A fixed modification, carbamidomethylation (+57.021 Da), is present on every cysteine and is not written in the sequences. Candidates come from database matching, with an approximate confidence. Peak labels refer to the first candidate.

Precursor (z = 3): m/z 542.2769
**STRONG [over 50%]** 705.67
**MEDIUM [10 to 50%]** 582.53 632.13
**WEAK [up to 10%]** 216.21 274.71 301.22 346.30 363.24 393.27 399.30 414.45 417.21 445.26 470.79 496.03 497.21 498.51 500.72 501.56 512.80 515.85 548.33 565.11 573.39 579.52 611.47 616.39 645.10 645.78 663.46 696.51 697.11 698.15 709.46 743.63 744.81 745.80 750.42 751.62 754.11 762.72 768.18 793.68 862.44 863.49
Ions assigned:
mz,ion
274.71,y4++
750.42,y6 +SD
500.72,y8++ +HL
582.53,y9++ +Y
632.13,y10++ +V
705.67,y11++ +F
762.72,y12++ +N
216.21,b2 +TN
417.21,y3-H2O
696.51,y11-H2O++
Best candidate: TNFVYHLSDLCKK
Probability correct: 99%
Mods: only the fixed ones | Calculated monoisotopic mass: 1623.8079 Da | Explained intensity: 75% | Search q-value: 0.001 | Organism: Sus scrofa

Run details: Proteolysis: trypsin. Fragmentation: CID; instrument: LTQ Orbitrap. Low-resolution MS/MS; allow 0.5 m/z on fragment masses.